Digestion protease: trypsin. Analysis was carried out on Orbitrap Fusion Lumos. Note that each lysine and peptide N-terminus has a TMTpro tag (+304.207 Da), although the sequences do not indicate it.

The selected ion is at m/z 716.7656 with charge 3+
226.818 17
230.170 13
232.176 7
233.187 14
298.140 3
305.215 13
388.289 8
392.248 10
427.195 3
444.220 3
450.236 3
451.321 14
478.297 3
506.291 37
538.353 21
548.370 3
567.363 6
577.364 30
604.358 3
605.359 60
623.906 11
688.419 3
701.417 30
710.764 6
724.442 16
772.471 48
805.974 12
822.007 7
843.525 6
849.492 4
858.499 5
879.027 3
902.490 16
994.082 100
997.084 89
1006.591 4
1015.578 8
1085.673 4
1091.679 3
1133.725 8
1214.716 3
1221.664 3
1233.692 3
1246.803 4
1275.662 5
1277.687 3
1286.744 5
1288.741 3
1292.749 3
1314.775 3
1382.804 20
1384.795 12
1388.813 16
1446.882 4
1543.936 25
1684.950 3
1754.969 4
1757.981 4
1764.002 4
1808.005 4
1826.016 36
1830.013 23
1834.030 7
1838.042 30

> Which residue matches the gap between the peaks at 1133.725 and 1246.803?
The separation is 113.078, consistent with leucine or isoleucine (L/I) at residue mass 113.084.

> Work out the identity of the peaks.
{"internal PAE": 298.140, "intact tag": 305.215, "b1": 392.248, "y1": 451.321, "a2": 478.297, "b2": 506.291, "y2": 538.353, "y4^2+": 567.363, "a3": 577.364, "b3": 605.359, "y5^2+": 623.906, "y3": 701.417, "parent-H2O^3+": 710.764, "b8^2+": 724.442, "y8^2+": 772.471, "b9^2+": 805.974, "y9^2+": 822.007, "internal PAELK": 843.525, "b10^2+": 849.492, "y10^2+": 879.027, "b6": 902.490, "internal PAELKY": 1006.591, "b7": 1015.578, "y4": 1133.725, "y5": 1246.803, "y7": 1446.882, "y8": 1543.936}

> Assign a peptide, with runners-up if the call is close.
SNVPAELKYSK
Match probability: 0.99
Close rivals: none

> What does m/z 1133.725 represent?
m/z 1133.725: y4, the last 4 residues (KYSK), charge 1+.

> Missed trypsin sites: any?
The count is 1, after K8.

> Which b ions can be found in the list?
b1, b2, b3, b6, b7, b8, b9 and b10.

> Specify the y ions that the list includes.
y1, y2, y3, y4, y5, y7, y8, y9 and y10.